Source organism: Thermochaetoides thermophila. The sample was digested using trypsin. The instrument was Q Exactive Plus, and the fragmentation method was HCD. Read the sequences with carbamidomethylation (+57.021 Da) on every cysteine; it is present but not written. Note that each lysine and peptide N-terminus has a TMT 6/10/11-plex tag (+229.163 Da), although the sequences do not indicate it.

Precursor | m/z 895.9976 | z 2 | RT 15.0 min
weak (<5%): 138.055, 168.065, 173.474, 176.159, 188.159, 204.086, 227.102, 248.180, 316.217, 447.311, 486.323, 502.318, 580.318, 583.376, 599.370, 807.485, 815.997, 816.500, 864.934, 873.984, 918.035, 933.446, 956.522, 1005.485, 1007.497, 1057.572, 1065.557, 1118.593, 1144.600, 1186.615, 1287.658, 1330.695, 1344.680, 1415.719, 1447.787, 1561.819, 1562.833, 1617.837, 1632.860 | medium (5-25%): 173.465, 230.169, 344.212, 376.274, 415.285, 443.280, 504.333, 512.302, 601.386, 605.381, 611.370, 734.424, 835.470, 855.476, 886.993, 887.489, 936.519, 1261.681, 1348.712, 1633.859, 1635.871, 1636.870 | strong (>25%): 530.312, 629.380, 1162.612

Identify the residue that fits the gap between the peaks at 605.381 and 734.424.
Difference 129.043, in line with glutamate (E) (residue mass 129.043).

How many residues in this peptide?
The peptide is 13 residues long.

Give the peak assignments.
376.274,y1
447.311,y2
504.333,y3
605.381,y4
734.424,y5
835.470,y6
936.519,y7
1065.557,y8
1162.612,y9
1261.681,y10
1348.712,y11
1447.787,y12
344.212,b1
443.280,b2
530.312,b3
629.380,b4
855.476,b6
956.522,b7
1057.572,b8
1186.615,b9
1287.658,b10
1344.680,b11
1415.719,b12
486.323,y3-H2O
1144.600,y9-H2O
1330.695,y11-H2O
512.302,b3-H2O
611.370,b4-H2O
316.217,a1
415.285,a2
502.318,a3
601.386,a4
886.993,prec-H2O²⁺
887.489,prec-NH3²⁺
227.102,PE internal
230.169,whole tag

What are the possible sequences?
NVSVPETTETGAK [99%]

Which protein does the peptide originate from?
UBL3-like ubiquitin domain-containing protein (CTHT_0039510, G0S4A8, Chaetomium thermophilum), residues 136 to 148.